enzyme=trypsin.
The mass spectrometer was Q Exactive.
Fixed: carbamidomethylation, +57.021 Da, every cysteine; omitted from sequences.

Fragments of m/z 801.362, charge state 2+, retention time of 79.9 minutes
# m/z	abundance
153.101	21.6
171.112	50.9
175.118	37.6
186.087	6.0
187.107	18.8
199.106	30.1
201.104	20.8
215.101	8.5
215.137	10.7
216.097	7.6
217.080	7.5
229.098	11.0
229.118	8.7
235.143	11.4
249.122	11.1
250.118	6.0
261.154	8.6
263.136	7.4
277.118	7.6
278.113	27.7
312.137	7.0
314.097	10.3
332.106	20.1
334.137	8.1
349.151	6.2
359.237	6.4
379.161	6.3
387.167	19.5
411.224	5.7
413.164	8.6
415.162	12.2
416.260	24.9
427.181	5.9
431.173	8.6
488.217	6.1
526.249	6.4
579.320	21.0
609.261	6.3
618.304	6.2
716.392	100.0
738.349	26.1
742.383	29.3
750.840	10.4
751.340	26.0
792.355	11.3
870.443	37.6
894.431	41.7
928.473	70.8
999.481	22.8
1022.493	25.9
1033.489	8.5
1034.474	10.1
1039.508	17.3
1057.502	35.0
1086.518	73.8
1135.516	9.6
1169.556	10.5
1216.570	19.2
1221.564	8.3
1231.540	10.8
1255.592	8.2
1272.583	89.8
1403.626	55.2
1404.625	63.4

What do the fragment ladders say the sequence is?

Precursor m/z = 801.362, charge = 2+, neutral mass = 1600.709 Da.

y ladder as read from the C-terminus, with water plus a proton (19.018) as the base:
y1 175.118: +156.100 = R
y3 359.237: +184.119 = a gap (could be A + L/I, in either order)
y4 416.260: +57.023 = G
y5 579.320: +163.060 = Y
y6 742.383: +163.063 = Y
y7 870.443: +128.060 = Q
y8 999.481: +129.038 = E
y9 1086.518: +87.037 = S
y? 1272.583: +186.065 = a gap (could be W, or A + D, or E + G, in either order)
y? 1403.626: +131.043 = M
MH+ - last y ion: 198.09 = a gap (could be P + T, in either order)

The b ions, taken from the N-terminus, build up from a proton (1.007):
b2 199.106: +198.099 = a gap (could be P + T, in either order)
b4 387.167: +188.061 = a gap (could be G + M, or S + T, in either order)

Given the precursor mass, the b ion at 387.167 and the y ion at 1272.583 break bonds that are 57.03 apart: G
Given the precursor mass, the b ion at 387.167 and the y ion at 1086.518 break bonds that are 129.04 apart: E

What the steps support is <gap 198.099>MGESEQYYG<gap 184.119>R; they leave the rest open.

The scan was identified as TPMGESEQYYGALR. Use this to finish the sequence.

Gap 198.099 -> TP (198.100)
Gap 184.119 -> AL (184.121)
The peptide's calculated mass is 1600.719 Da.

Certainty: 90%
Peak assignments:
y1 175.118
y3 359.237
y4 416.260
y5 579.320
y6 742.383
y7 870.443
y8 999.481
y9 1086.518
y11 1272.583
y12 1403.626
y13++ 750.840
b2 199.106
b4 387.167
b3-H2O 312.137
a2 171.112
parent-H2O++ 792.355
internal-PMGE 415.162
y12 M+1 1404.625